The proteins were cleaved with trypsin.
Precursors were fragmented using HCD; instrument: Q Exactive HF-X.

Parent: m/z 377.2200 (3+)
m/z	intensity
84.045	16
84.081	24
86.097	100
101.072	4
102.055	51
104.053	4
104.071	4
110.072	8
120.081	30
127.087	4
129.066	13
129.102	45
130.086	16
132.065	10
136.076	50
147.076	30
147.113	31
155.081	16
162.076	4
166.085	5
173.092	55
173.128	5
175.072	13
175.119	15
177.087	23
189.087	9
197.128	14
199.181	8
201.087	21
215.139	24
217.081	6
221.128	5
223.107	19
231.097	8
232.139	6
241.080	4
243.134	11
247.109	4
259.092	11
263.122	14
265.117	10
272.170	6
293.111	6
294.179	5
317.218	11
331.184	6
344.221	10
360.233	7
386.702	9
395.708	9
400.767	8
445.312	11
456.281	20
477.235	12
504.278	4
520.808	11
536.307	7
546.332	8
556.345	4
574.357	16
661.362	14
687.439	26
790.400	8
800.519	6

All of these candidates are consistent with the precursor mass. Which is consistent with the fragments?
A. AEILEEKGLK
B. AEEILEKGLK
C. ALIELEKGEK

Candidate B, AEEILEKGLK.

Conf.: confident, 99%
Marked peaks: 147.113 -> y1 | 317.218 -> y3 | 445.312 -> y4 | 574.357 -> y5 | 687.439 -> y6 | 344.221 -> y6^2+ | 800.519 -> y7 | 400.767 -> y7^2+ | 201.087 -> b2 | 129.102 -> y1-18 | 130.086 -> y1-17 | 556.345 -> y5-18 | 456.281 -> y8-18^2+ | 173.092 -> a2 | 84.045 -> imm E-18 | 84.081 -> imm K-17 | 86.097 -> imm L/I | 102.055 -> imm E